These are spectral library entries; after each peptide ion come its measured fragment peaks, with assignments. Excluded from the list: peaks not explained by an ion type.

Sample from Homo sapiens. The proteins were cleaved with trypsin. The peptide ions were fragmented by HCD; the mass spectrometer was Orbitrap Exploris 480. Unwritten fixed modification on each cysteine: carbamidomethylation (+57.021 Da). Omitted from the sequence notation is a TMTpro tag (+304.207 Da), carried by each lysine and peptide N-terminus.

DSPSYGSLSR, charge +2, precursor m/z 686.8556
112.087 [6] immonium R-NH3, 136.076 [11] immonium Y, 158.092 [10] y1-NH3, 175.119 [30] y1, 245.125 [7] y2-NH3, 305.214 [18] cleaved tag, 308.124 [4] internal-SYG, 420.241 [17] b1
507.274 [16] b2, 519.289 [5] y5, 673.347 [5] b4-H2O, 682.352 [4] y6, 691.358 [11] b4, 866.434 [18] y8, 911.446 [6] b6, 935.458 [8] y9-H2O
953.469 [100] y9, 980.467 [5] b7-H2O, 998.477 [7] b7
Probability correct: 0.99

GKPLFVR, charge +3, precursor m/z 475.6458
112.087 [6] immonium R-NH3, 120.081 [33] immonium F, 158.092 [15] y1-NH3, 175.119 [100] y1, 257.161 [9] y2-NH3, 274.187 [9] y2, 305.214 [12] cleaved tag, 358.212 [14] internal-PLF
362.236 [8] b1, 397.772 [48] b2^2, 404.229 [11] y3-NH3, 421.255 [5] y3, 502.841 [43] b4^2, 576.374 [16] b5^2, 614.364 [11] y5-NH3, 631.392 [26] y5
Probability correct: 0.99

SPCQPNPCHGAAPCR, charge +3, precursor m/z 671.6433
110.071 [47] immonium H, 175.119 [17] y1, 184.108 [12] internal-PN-CO, 195.088 [5] internal-HG, 212.103 [24] internal-PN, 230.096 [22] internal-PC-CO, 258.091 [29] internal-PC, 266.125 [5] internal-HGA
289.097 [5] internal-CQ, 298.097 [5] internal-CH, 305.214 [6] cleaved tag, 318.123 [4] y2-NH3, 337.162 [9] internal-HGAA, 364.251 [8] a1, 384.682 [20] y7^2, 386.149 [16] internal-PCQ
392.246 [100] b1, 415.176 [22] y3-NH3, 432.202 [22] y3, 464.697 [6] y8^2, 486.212 [4] y4-NH3, 503.239 [15] y4, 513.224 [14] y9^2, 523.208 [5] internal-PCHGA
574.277 [14] y5, 594.245 [14] internal-PCHGAA, 621.335 [14] a3, 631.298 [73] y6, 649.330 [43] b3, 749.394 [17] a4, 751.331 [5] y7-NH3, 768.357 [52] y7
777.389 [50] b4, 928.388 [16] y8, 988.484 [13] b6, 1008.415 [5] y9-NH3, 1025.441 [68] y9, 1139.484 [9] y10, 1236.537 [33] y11
Probability correct: 0.99